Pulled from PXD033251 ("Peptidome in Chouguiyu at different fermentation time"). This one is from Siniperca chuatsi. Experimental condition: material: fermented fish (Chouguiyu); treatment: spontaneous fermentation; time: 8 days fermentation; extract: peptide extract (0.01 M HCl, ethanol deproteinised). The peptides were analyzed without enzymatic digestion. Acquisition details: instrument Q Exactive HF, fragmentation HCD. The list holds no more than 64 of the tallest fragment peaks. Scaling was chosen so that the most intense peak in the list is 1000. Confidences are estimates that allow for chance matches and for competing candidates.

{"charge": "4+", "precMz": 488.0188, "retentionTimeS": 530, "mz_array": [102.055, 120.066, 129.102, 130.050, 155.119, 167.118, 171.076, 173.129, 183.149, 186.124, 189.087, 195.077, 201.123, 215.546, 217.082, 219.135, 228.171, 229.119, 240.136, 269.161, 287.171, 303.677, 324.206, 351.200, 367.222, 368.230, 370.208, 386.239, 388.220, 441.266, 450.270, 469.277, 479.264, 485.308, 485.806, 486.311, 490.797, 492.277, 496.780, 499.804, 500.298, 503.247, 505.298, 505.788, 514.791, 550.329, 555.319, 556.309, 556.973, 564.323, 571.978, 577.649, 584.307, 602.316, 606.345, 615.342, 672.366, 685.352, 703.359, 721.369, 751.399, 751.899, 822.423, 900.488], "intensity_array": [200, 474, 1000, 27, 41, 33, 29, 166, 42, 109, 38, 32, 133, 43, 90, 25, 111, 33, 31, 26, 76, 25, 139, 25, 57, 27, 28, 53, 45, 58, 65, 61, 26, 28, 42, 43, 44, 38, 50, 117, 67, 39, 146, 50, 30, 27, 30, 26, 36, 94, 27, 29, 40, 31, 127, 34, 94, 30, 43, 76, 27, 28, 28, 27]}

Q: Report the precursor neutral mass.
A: Take the m/z, subtract 1.00728, multiply what remains by 4, and you get 1948.046 Da.

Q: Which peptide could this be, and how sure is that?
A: VKKEGGKATVETDTGKTVT 99%

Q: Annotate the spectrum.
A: 120.066 y(1), 102.055 y(1)-H2O, 505.298 y(5), 201.123 y(2)-H2O, 606.345 y(6), 499.804 b(10)^2+, 228.171 b(2), 186.124 internal-GK, 564.323 b(11)^2+, 672.366 b(13)^2+, 217.082 internal-TD, 287.171 internal-TGK, 721.369 y(7), 450.270 b(9)^2+, 441.266 b(9)-H2O^2+, 386.239 internal-KKE, 388.220 internal-TGKT, 490.797 b(10)-H2O^2+, 703.359 y(7)-H2O, 189.087 internal-TD-CO, 229.119 internal-VE, 555.319 b(11)-H2O^2+, 577.649 b(17)^3+, 822.423 y(8), 751.899 b(15)^2+ iso1, 485.308 b(4), 368.230 internal-KKE-H2O, 751.399 b(15)^2+, 269.161 internal-TGK-H2O, 303.677 y(6)^2+, 219.135 y(2)

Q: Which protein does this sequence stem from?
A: Fast skeletal muscle myosin heavy chain isoform 2 (G0YU49), residues 53 to 71; the same sequence is also encoded elsewhere (other genes: 3).

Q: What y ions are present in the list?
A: y1, y2, y5, y6, y7 and y8.